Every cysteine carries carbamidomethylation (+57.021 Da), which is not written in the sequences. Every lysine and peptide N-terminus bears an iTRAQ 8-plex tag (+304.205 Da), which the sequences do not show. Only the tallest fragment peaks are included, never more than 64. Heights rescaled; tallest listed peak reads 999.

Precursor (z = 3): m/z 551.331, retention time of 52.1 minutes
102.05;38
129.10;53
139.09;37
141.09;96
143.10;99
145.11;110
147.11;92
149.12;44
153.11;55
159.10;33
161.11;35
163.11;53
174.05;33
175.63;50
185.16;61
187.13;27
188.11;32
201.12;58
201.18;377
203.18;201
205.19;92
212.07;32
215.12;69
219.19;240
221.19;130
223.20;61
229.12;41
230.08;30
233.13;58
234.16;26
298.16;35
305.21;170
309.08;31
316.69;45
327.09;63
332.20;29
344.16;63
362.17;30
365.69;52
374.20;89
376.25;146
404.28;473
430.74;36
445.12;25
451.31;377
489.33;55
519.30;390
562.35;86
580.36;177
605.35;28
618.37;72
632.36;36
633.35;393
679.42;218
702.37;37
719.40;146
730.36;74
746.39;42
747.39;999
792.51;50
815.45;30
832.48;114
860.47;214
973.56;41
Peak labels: 451.31: y1+ +K | 580.36: y2+ +E | 679.42: y3+ +V | 792.51: y4+ +I | 404.28: b1+ +V | 519.30: b2+ +D | 633.35: b3+ +N | 747.39: b4+ +N | 860.47: b5+ +L | 973.56: b6+ +I | 562.35: y2-H2O+ | 730.36: b4-NH3+ | 605.35: a3+ | 719.40: a4+ | 832.48: a5+ | 201.12: int VE-CO | 229.12: int VE | 230.08: int DN | 102.05: immonium E | 305.21: tag ion
Proposed sequence: VDNNLIVEK, high, 99%
PTMs: only the fixed ones; Elemental formula: C59[13C]14H126N18[15N]2O22; Protein: Cyclin-dependent kinase 13 (Cdk13, A0A8I6AEX0); Protein positions: 549-557; Stretches of unproven order: none

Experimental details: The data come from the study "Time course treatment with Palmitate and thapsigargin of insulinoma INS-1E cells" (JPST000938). Sample: Rattus rattus. Sample conditions: material: INS-1E insulinoma cells; strain: INS-1E. The proteins underwent trypsin digestion. Fragmentation: HCD; instrument: LTQ Orbitrap Velos.